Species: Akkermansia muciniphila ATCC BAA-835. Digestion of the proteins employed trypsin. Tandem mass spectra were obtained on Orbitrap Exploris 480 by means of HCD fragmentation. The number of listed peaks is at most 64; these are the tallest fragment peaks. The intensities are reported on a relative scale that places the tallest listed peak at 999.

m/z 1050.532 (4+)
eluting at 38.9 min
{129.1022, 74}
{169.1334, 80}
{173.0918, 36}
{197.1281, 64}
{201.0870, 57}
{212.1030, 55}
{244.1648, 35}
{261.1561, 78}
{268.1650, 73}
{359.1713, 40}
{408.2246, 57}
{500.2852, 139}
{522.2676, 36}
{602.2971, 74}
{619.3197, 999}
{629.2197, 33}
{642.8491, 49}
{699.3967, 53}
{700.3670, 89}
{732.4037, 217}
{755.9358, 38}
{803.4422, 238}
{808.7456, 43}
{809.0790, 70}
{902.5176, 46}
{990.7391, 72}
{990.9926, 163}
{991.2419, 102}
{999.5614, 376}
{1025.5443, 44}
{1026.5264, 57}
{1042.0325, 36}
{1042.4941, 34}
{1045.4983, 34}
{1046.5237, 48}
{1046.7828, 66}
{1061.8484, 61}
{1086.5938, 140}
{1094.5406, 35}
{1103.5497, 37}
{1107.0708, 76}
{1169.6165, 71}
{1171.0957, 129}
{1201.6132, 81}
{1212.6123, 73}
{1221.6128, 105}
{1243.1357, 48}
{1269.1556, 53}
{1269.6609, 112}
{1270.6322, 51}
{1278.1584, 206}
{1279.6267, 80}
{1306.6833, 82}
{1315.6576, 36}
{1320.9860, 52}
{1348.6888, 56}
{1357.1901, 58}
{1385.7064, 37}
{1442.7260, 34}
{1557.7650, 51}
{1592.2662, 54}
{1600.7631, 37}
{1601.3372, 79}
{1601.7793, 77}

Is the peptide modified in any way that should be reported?
No reportable modification.

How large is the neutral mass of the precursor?
4198.099 Da, calculated as (m/z − 1.00728) × 4.

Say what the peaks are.
y2 261.1561
y3 408.2246
y4 522.2676
y5 619.3197
y6 732.4037
y7 803.4422
y8 902.5176
y9 999.5614
y9 2+ 500.2852
y10 1086.5938
y11 1201.6132
y12 1315.6576
b2 201.0870
b6 700.3670
b11 2+ 642.8491
b12 2+ 699.3967
b13 2+ 755.9358
b19 2+ 1107.0708
b20 2+ 1171.0957
b21 2+ 1221.6128
b22 2+ 1278.1584
b23 2+ 1306.6833
b24 2+ 1357.1901
b25 2+ 1385.7064
b26 2+ 1442.7260
y1-H2O 129.1022
y5-NH3 602.2971
b21-H2O 2+ 1212.6123
b22-H2O 2+ 1269.1556
b24-NH3 2+ 1348.6888
b29-NH3 2+ 1592.2662
a2 173.0918
int(PV-CO) 169.1334
int(PV) 197.1281
int(PN) 212.1030
int(PVA) 268.1650
int(PNF) 359.1713
b22-H2O 2+ M+1 1269.6609

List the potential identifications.
AEENKKPNILFIITDDHAYQTLGTGNNDSPVALPNFNK, probability 0.99